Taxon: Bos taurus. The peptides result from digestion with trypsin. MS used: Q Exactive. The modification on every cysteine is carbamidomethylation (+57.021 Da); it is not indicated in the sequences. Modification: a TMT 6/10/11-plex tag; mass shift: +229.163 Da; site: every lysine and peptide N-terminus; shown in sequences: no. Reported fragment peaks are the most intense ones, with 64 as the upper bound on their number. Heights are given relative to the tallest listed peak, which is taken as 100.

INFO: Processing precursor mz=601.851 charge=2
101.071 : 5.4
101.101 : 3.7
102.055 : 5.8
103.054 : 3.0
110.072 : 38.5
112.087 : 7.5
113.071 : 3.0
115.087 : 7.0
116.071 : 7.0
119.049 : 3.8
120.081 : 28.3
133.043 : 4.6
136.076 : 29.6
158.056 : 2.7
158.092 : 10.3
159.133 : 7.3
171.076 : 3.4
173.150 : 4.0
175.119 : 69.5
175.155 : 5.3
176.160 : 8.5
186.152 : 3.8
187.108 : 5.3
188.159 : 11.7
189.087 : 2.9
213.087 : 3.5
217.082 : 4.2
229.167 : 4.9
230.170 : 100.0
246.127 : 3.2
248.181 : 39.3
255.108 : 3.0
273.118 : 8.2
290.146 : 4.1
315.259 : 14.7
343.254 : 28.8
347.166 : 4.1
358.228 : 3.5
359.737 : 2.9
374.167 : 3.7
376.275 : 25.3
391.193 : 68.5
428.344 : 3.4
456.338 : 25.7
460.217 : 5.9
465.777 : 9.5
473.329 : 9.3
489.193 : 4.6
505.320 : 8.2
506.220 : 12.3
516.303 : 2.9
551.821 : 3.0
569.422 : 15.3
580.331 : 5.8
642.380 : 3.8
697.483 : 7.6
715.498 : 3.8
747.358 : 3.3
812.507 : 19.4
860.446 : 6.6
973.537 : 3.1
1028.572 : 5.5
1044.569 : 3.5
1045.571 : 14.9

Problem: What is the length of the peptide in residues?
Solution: It contains 8 residues.

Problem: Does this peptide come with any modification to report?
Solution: The answer is yes: deamidation on N5.

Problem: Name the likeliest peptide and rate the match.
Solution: {"LLLQN[+0.9840]TDR": "99%"}

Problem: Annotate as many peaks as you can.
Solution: 101.071 imm. Q; 112.087 imm. R-NH3; 158.092 y1-NH3+; 175.119 y1+; 230.170 whole tag; 273.118 y2-NH3+; 290.146 y2+; 315.259 a1+; 343.254 b1+; 374.167 y3-NH3+; 391.193 y3+; 428.344 a2+; 456.338 b2+; 489.193 y4-NH3+; 506.220 y4+; 569.422 b3+; 697.483 b4+; 747.358 y6+; 812.507 b5+; 860.446 y7+; 1028.572 b7+

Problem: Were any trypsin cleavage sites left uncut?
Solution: Count: 0.

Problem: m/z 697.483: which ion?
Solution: mz=697.483; ion=b4+; description=the first 4 residues (LLLQ), charge 1+

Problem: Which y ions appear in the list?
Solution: y1, y2, y3, y4, y6 and y7.

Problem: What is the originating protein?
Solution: Inter-alpha-trypsin inhibitor heavy chain H4 (ITIH4, Q3T052), residues 845 to 852.